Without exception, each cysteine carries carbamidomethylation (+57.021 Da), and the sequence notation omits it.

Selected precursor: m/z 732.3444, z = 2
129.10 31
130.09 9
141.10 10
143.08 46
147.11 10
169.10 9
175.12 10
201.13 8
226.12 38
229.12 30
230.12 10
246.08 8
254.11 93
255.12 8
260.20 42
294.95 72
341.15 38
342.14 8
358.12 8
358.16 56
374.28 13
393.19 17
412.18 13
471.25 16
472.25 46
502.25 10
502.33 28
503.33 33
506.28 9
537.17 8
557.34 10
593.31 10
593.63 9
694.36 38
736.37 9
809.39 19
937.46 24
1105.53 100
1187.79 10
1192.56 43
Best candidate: [Acetyl]-TQSPAQDTSIMSR
Assignment confidence: 0.99
Modifications: acetylation on the N-terminus | Theoretical neutral mass: 1462.6722 Da | Error: +1.4 ppm | Cleavages seen: 9 of 12 | Observed mass: 1462.674 Da | Residues the ladder does not order: T1-Q2, P4-A5, M11-S12
Fragment assignments:
mz,ion
175.12,y1
254.11,b2-18
341.15,b3-18
393.19,y3
412.18,internal PAQD
506.28,y4
593.31,y5
694.36,y6
809.39,y7
937.46,y8
1105.53,y10
1192.56,y11

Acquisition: Derived from Homo sapiens. The sample was digested using trypsin. Dissociation method: HCD.